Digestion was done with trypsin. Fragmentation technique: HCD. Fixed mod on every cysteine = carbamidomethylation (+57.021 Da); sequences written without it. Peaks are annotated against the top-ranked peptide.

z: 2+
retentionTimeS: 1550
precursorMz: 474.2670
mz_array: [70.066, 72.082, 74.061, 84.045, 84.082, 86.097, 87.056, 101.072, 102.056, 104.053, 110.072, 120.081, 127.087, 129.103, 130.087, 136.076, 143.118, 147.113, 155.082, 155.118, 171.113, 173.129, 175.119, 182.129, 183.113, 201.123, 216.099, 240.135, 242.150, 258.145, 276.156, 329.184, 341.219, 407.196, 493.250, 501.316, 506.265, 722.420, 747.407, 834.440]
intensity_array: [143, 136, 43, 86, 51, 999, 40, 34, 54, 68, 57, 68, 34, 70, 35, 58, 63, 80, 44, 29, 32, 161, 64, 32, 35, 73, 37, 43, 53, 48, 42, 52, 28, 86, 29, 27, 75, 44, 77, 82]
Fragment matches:
y1: 147.113
y2: 276.156
y3: 407.196
y4: 506.265
y7: 747.407
y8: 834.440
b2: 201.123
b3: 258.145
b4: 329.184
y1-H2O: 129.103
y1-NH3: 130.087
b2-H2O: 183.113
b3-H2O: 240.135
a2: 173.129
int(SGA): 216.099
int(GAI): 242.150
int(GAIV): 341.219
imm. V: 72.082
imm. E-H2O: 84.045
imm. K-NH3: 84.082
imm. L/I: 86.097
imm. E: 102.056
imm. M: 104.053
Leading candidate: LSGAIVMEK, probability 0.99
Molecular formula: C41H74N10O13S
Mass error: +3.9 ppm
Explained intensity: 75%
Backbone bonds with an ion: 8 of 8
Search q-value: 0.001
Observed mass: 946.519 Da
Order not shown by the fragments: none